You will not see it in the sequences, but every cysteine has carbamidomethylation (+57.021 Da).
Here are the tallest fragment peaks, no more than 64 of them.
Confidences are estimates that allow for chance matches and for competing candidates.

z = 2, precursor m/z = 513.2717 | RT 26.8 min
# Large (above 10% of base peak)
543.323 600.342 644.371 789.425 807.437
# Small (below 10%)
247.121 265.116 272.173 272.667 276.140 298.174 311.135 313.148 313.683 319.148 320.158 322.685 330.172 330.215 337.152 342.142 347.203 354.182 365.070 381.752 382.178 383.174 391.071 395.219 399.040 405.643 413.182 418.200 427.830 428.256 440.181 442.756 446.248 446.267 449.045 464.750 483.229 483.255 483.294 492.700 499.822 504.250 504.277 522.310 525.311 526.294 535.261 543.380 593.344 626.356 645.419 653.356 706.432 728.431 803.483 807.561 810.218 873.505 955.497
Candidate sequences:
1. AFYTPVATR, probability 99%
Modified residues: none; Elemental formula: C48H72N12O13; Calculated mass: 1024.5342 Da; Protein: Glutathione S-transferase (CCNA_02569, A0A0H3CA44); Protein positions: 161-169; Protein's organism: Caulobacter vibrioides; Neutral mass: 1024.529 Da; Cleavage: one end was not made by the enzyme; Residues the ladder does not order: A1-F2, A7-R9
Fragment matches: 543.323 (y5); 807.437 (y7); 644.371 (y6); 789.425 (y7-H2O); 446.267 (y4); 347.203 (y3); 504.277 (precursor-H2O^2+); 526.294 (y5-NH3); 483.229 (b4); 313.683 (y6-H2O^2+); 265.116 (internal-YT); 525.311 (y5-H2O); 382.178 (b3); 395.219 (y7-H2O^2+); 322.685 (y6^2+); 330.172 (y3-NH3); 626.356 (y6-H2O); 298.174 (internal-TPV); 428.256 (y4-H2O); 354.182 (a3)

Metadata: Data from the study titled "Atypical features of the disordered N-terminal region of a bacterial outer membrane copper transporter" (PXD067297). The specimen is from Caulobacter vibrioides NA1000. Conditions of this sample: strain: NA1000; medium: PYE. Digestion was done with trypsin. Instrument for these spectra: timsTOF Pro.